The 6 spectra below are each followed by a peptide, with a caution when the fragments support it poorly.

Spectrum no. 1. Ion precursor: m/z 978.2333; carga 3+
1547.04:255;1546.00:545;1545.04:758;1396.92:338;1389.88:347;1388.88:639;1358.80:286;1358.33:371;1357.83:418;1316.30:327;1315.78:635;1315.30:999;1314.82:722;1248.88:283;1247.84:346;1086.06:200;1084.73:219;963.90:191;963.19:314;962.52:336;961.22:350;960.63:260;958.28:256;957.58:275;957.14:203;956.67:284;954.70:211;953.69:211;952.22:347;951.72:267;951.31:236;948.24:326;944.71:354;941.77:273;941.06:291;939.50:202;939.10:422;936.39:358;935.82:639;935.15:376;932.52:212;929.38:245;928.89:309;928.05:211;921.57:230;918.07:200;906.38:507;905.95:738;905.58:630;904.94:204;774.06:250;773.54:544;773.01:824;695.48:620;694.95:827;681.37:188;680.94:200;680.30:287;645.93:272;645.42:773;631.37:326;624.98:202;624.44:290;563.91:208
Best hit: [+304.2054]-K[+304.2054]AGNFYVPAEPK[+304.2054]LAFVIR (possible, 60%)
Precursor neutral mass: 2931.678 Da
Fragment assignments:
1547.04:255 ?;1546.00:545 y11 isotope;1545.04:758 y11;1396.92:338 ?;1389.88:347 b7 isotope;1388.88:639 b7;1358.80:286 ?;1358.33:371 ?;1357.83:418 ?;1316.30:327 ?;1315.78:635 ?;1315.30:999 ?;1314.82:722 ?;1248.88:283 y8 isotope;1247.84:346 y8;1086.06:200 ?;1084.73:219 ?;963.90:191 ?;963.19:314 ?;962.52:336 ?;961.22:350 ?;960.63:260 ?;958.28:256 ?;957.58:275 ?;957.14:203 ?;956.67:284 ?;954.70:211 ?;953.69:211 ?;952.22:347 ?;951.72:267 a4;951.31:236 ?;948.24:326 ?;944.71:354 ?;941.77:273 ?;941.06:291 ?;939.50:202 ?;939.10:422 ?;936.39:358 ?;935.82:639 ?;935.15:376 ?;932.52:212 ?;929.38:245 ?;928.89:309 ?;928.05:211 ?;921.57:230 ?;918.07:200 ?;906.38:507 ?;905.95:738 ?;905.58:630 ?;904.94:204 ?;774.06:250 ?;773.54:544 ?;773.01:824 y11++;695.48:620 ?;694.95:827 b7++;681.37:188 ?;680.94:200 ?;680.30:287 ?;645.93:272 ?;645.42:773 b6++;631.37:326 ?;624.98:202 ?;624.44:290 y8++;563.91:208 b5++

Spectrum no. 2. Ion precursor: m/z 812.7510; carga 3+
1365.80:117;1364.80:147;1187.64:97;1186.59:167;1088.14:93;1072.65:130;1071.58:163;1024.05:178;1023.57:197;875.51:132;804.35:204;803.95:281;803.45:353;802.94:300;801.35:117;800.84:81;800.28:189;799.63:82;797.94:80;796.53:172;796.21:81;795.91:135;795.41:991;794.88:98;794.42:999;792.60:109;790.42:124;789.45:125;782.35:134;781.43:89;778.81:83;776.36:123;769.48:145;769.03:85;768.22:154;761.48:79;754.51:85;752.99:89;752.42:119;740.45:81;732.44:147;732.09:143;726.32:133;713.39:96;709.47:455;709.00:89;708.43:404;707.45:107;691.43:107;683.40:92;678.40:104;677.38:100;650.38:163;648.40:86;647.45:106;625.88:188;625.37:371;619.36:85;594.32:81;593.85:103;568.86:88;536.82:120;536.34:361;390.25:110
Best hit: [+304.2054]-TDPGSIFDIDPLEDNIQSR (probable, 90%)
Chemical formula: C98[13C]7H166N27[15N]O38; Matched intensity: 21%; Source protein: Nebulette (Nebl, D4A164); Precursor neutral mass: 2435.231 Da; Stretches of unproven order: T1-I6, F7-D8, L12-E13, D14-I16, S18-R19
Fragment assignments:
1365.80:117 ?;1364.80:147 ?;1187.64:97 y10 isotope;1186.59:167 y10;1088.14:93 b17++;1072.65:130 y9 isotope;1071.58:163 y9;1024.05:178 b16++;1023.57:197 ?;875.51:132 b6;804.35:204 ?;803.95:281 ?;803.45:353 ?;802.94:300 ?;801.35:117 ?;800.84:81 ?;800.28:189 ?;799.63:82 ?;797.94:80 ?;796.53:172 ?;796.21:81 ?;795.91:135 ?;795.41:991 ?;794.88:98 ?;794.42:999 ?;792.60:109 ?;790.42:124 ?;789.45:125 ?;782.35:134 ?;781.43:89 y13++;778.81:83 ?;776.36:123 ?;769.48:145 ?;769.03:85 ?;768.22:154 ?;761.48:79 ?;754.51:85 ?;752.99:89 ?;752.42:119 ?;740.45:81 ?;732.44:147 y6;732.09:143 b11++;726.32:133 ?;713.39:96 ?;709.47:455 ?;709.00:89 ?;708.43:404 ?;707.45:107 ?;691.43:107 ?;683.40:92 b10++;678.40:104 ?;677.38:100 ?;650.38:163 y11++;648.40:86 ?;647.45:106 ?;625.88:188 b9++;625.37:371 ?;619.36:85 ?;594.32:81 ?;593.85:103 y10++;568.86:88 ?;536.82:120 ?;536.34:361 y9++;390.25:110 y3

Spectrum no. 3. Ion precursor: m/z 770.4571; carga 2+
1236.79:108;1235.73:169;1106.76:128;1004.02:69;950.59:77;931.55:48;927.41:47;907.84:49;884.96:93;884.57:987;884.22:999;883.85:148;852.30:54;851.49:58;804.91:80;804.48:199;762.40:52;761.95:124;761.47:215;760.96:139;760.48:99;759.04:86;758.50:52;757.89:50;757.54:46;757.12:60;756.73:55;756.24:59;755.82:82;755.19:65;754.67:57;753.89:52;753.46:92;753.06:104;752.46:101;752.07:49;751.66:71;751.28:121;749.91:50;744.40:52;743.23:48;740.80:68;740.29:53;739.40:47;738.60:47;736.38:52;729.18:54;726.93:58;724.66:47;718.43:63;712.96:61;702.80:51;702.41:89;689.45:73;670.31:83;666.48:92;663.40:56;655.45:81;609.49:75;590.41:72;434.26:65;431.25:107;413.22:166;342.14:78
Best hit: [+304.2054]-EGVVEITGK[+304.2054] (probable, 90%)
Chemical formula: C54[13C]14H118N16[15N]2O21; Matched intensity: 11%; Source protein: Heat shock protein beta-1 (Hspb1, P42930); Precursor neutral mass: 1538.900 Da; Stretches of unproven order: G2-V3, E5-I6, T7-K9
Fragment assignments:
1236.79:108 ?;1235.73:169 ?;1106.76:128 y8;1004.02:69 ?;950.59:77 y6;931.55:48 b6;927.41:47 ?;907.84:49 ?;884.96:93 ?;884.57:987 ?;884.22:999 ?;883.85:148 ?;852.30:54 ?;851.49:58 y5;804.91:80 ?;804.48:199 ?;762.40:52 ?;761.95:124 ?;761.47:215 precursor-H2O++;760.96:139 ?;760.48:99 ?;759.04:86 ?;758.50:52 ?;757.89:50 ?;757.54:46 ?;757.12:60 ?;756.73:55 ?;756.24:59 ?;755.82:82 ?;755.19:65 ?;754.67:57 ?;753.89:52 ?;753.46:92 ?;753.06:104 ?;752.46:101 ?;752.07:49 ?;751.66:71 ?;751.28:121 ?;749.91:50 ?;744.40:52 ?;743.23:48 ?;740.80:68 ?;740.29:53 ?;739.40:47 ?;738.60:47 ?;736.38:52 ?;729.18:54 ?;726.93:58 ?;724.66:47 ?;718.43:63 ?;712.96:61 ?;702.80:51 ?;702.41:89 ?;689.45:73 b4;670.31:83 ?;666.48:92 ?;663.40:56 ?;655.45:81 ?;609.49:75 y3;590.41:72 b3;434.26:65 ?;431.25:107 ?;413.22:166 ?;342.14:78 ?

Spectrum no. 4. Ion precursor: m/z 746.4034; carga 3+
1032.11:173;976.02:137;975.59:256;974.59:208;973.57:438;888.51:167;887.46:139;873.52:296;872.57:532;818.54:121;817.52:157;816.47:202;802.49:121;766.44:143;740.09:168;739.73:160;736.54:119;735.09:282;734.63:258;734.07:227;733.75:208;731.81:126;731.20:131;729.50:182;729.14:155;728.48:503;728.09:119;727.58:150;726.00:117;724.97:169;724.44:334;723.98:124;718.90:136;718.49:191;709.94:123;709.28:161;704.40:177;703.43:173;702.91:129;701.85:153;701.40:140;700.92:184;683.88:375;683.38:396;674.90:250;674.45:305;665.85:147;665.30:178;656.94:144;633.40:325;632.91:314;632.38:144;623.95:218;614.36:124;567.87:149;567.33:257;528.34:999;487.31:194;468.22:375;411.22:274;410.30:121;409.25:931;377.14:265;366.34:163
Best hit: [+304.2054]-SVGM[+15.9949]IAGGTGITPM[+15.9949]LQVIR (possible, 60%)
Precursor neutral mass: 2236.188 Da
Fragment assignments:
1032.11:173 b18++;976.02:137 ?;975.59:256 b17++ or b8-H2O;974.59:208 y8 isotope;973.57:438 y8;888.51:167 ?;887.46:139 ?;873.52:296 y7 isotope;872.57:532 y7;818.54:121 ?;817.52:157 ?;816.47:202 ?;802.49:121 ?;766.44:143 ?;740.09:168 ?;739.73:160 ?;736.54:119 ?;735.09:282 ?;734.63:258 ?;734.07:227 ?;733.75:208 ?;731.81:126 b13++;731.20:131 ?;729.50:182 ?;729.14:155 ?;728.48:503 ?;728.09:119 ?;727.58:150 ?;726.00:117 ?;724.97:169 ?;724.44:334 ?;723.98:124 ?;718.90:136 ?;718.49:191 ?;709.94:123 ?;709.28:161 ?;704.40:177 ?;703.43:173 ?;702.91:129 ?;701.85:153 ?;701.40:140 ?;700.92:184 ?;683.88:375 ?;683.38:396 b12++;674.90:250 ?;674.45:305 b12-H2O++;665.85:147 ?;665.30:178 ?;656.94:144 ?;633.40:325 ?;632.91:314 b11++;632.38:144 ?;623.95:218 ?;614.36:124 ?;567.87:149 ?;567.33:257 ?;528.34:999 ?;487.31:194 ?;468.22:375 ?;411.22:274 ?;410.30:121 ?;409.25:931 ?;377.14:265 ?;366.34:163 ?

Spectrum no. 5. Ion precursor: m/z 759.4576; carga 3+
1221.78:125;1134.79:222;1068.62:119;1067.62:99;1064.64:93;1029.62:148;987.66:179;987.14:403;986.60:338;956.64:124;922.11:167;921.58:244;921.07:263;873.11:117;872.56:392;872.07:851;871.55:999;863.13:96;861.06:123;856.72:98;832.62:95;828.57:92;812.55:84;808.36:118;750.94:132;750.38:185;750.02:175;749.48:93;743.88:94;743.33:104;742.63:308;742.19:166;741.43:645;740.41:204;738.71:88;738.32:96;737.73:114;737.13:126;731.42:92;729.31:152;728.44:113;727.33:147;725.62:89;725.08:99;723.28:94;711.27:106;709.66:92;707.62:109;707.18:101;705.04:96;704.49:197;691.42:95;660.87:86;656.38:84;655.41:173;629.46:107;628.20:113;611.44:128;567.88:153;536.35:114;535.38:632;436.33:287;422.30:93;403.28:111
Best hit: [+304.2054]-MVPPVQVSPLIK[+304.2054]FGR (confident, 99%)
Chemical formula: C92[13C]14H178N26[15N]2O24S; Matched intensity: 27%; Source protein: ATP synthase F(0) complex subunit e, mitochondrial (Atp5me, P29419); Precursor neutral mass: 2275.351 Da; Stretches of unproven order: P3-V5, P9-R15
Fragment assignments:
1221.78:125 y8;1134.79:222 y7;1068.62:119 ?;1067.62:99 ?;1064.64:93 ?;1029.62:148 ?;987.66:179 ?;987.14:403 ?;986.60:338 ?;956.64:124 b6;922.11:167 ?;921.58:244 ?;921.07:263 y14++;873.11:117 ?;872.56:392 ?;872.07:851 ?;871.55:999 y13++;863.13:96 ?;861.06:123 ?;856.72:98 ?;832.62:95 ?;828.57:92 b5;812.55:84 ?;808.36:118 ?;750.94:132 ?;750.38:185 ?;750.02:175 ?;749.48:93 ?;743.88:94 ?;743.33:104 ?;742.63:308 ?;742.19:166 ?;741.43:645 ?;740.41:204 ?;738.71:88 ?;738.32:96 ?;737.73:114 ?;737.13:126 ?;731.42:92 ?;729.31:152 ?;728.44:113 ?;727.33:147 ?;725.62:89 ?;725.08:99 ?;723.28:94 ?;711.27:106 ?;709.66:92 ?;707.62:109 ?;707.18:101 ?;705.04:96 ?;704.49:197 ?;691.42:95 ?;660.87:86 y9++;656.38:84 ?;655.41:173 ?;629.46:107 ?;628.20:113 ?;611.44:128 y8++ or b9-H2O++;567.88:153 y7++;536.35:114 b2 isotope;535.38:632 b2;436.33:287 b1;422.30:93 ?;403.28:111 ?

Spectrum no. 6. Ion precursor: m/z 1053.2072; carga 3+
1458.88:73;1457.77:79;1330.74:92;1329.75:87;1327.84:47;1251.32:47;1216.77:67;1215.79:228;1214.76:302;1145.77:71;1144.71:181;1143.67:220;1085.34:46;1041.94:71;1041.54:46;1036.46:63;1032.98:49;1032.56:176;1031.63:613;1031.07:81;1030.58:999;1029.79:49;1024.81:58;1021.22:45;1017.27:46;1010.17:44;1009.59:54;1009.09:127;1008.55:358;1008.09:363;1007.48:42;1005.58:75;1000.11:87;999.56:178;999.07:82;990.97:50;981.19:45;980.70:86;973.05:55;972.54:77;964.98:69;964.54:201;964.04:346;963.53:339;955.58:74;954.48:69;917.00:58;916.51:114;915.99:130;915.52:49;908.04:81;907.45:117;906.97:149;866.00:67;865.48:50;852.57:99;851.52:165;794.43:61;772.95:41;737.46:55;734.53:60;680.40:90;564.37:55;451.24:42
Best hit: [+304.2054]-GGGGFGGGPGPGGLQSGQTIALPAQGLIEFR (confident, 99%)
Chemical formula: C133[13C]7H221N40[15N]O42; Matched intensity: 53%; Precursor neutral mass: 3156.600 Da; Stretches of unproven order: G1-F5, P9-G10, P11-G12, G13-L14, G17-Q18, P23-Q25, G26-L27, E29-R31
Fragment assignments:
1458.88:73 b15 isotope;1457.77:79 b15;1330.74:92 b14 isotope;1329.75:87 b14;1327.84:47 y12;1251.32:47 ?;1216.77:67 ?;1215.79:228 y11 isotope;1214.76:302 y11;1145.77:71 ?;1144.71:181 y10 isotope;1143.67:220 y10;1085.34:46 ?;1041.94:71 ?;1041.54:46 ?;1036.46:63 ?;1032.98:49 ?;1032.56:176 ?;1031.63:613 ?;1031.07:81 ?;1030.58:999 y9;1029.79:49 ?;1024.81:58 ?;1021.22:45 ?;1017.27:46 ?;1010.17:44 ?;1009.59:54 ?;1009.09:127 ?;1008.55:358 ?;1008.09:363 b21++;1007.48:42 ?;1005.58:75 b10;1000.11:87 y19++;999.56:178 ?;999.07:82 b21-H2O++;990.97:50 ?;981.19:45 ?;980.70:86 ?;973.05:55 ?;972.54:77 b20++;964.98:69 ?;964.54:201 ?;964.04:346 ?;963.53:339 b20-H2O++;955.58:74 ?;954.48:69 ?;917.00:58 ?;916.51:114 ?;915.99:130 b19++;915.52:49 ?;908.04:81 ?;907.45:117 ?;906.97:149 b19-H2O++;866.00:67 ?;865.48:50 b18++;852.57:99 b8 isotope;851.52:165 b8;794.43:61 b7;772.95:41 b16++;737.46:55 b6;734.53:60 y6;680.40:90 b5;564.37:55 y4;451.24:42 y3

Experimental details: Sample species: Rattus norvegicus. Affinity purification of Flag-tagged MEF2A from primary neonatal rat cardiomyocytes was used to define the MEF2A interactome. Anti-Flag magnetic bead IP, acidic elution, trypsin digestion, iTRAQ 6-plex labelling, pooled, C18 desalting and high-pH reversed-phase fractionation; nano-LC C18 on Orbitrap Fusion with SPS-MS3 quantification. Sample conditions: strain: Sprague Dawley; material: primary neonatal cardiomyocytes; treatment: anti-Flag immunoprecipitation; medium: DMEM/F12 with 10% fetal bovine serum; mixed conditions: 3 Flag-MEF2A transfected and 3 non-transfected control IPs. Enzymatic digestion was performed using trypsin. The mass spectrometer used was Orbitrap Fusion, with CID as the fragmentation method. Fragment tolerance: 0.5 m/z.